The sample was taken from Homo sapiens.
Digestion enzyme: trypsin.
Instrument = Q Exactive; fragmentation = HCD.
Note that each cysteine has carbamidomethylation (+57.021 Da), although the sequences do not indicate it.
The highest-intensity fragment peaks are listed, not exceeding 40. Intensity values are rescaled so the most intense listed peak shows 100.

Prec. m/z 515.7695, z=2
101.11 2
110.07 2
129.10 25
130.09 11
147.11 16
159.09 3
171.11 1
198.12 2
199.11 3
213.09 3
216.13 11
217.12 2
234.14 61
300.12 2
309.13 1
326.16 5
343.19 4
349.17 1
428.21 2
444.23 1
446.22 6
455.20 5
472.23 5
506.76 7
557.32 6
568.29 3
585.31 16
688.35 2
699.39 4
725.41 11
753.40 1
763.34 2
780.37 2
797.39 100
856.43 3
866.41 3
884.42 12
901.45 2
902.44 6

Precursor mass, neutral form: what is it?
It comes to 1029.524 Da, via (m/z − 1.00728) × 2.

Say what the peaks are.
147.11 -> y1 +K, 234.14 -> y2 +S, 349.17 -> y3 +D, 446.22 -> y4 +P, 688.35 -> y6 +EL, 343.19 -> b2 +WR, 472.23 -> b3 +E, 585.31 -> b4 +L, 797.39 -> b6 +PD, 884.42 -> b7 +S, 129.10 -> y1-H2O, 130.09 -> y1-NH3, 216.13 -> y2-H2O, 217.12 -> y2-NH3, 428.21 -> y4-H2O, 326.16 -> b2-NH3, 455.20 -> b3-NH3, 568.29 -> b4-NH3, 780.37 -> b6-NH3, 866.41 -> b7-H2O, 444.23 -> a3, 557.32 -> a4, 856.43 -> a7, 506.76 -> parent-H2O++, 213.09 -> internal-PD, 300.12 -> internal-PDS, 101.11 -> K immonium, 159.09 -> W immonium

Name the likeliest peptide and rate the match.
WRELPDSK
Reliability: secure, 99%

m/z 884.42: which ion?
That peak, m/z 884.42, is b7: the first 7 residues (WRELPDS), charge 1+.

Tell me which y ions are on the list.
y1, y2, y3, y4 and y6.

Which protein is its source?
Transcription factor A, mitochondrial (TFAM, Q00059), residues 88 to 95.